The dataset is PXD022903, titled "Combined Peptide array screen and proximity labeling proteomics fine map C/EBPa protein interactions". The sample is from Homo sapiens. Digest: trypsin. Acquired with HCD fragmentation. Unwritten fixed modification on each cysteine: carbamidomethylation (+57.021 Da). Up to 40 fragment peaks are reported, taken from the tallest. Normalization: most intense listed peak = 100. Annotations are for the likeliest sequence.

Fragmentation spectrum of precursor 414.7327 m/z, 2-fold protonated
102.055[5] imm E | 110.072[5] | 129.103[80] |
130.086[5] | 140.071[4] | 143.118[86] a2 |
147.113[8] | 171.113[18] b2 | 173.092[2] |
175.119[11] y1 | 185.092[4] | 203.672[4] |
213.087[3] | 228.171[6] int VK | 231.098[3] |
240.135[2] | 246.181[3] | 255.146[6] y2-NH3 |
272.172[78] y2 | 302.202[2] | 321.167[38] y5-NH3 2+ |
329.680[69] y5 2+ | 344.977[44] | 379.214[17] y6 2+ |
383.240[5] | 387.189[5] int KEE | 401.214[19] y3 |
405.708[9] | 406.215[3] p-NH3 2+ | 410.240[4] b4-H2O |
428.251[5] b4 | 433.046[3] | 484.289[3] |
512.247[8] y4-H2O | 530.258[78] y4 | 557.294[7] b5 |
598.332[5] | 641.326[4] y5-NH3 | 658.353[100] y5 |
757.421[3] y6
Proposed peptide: AVKEEPR
Reliability: 99%
Error: +0.9 ppm
Explained intensity: 75%
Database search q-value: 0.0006
Protein: CCAAT/enhancer-binding protein epsilon (CEBPE, Q15744)
Specificity: one end was not made by the enzyme
Residues whose order the peaks leave open: none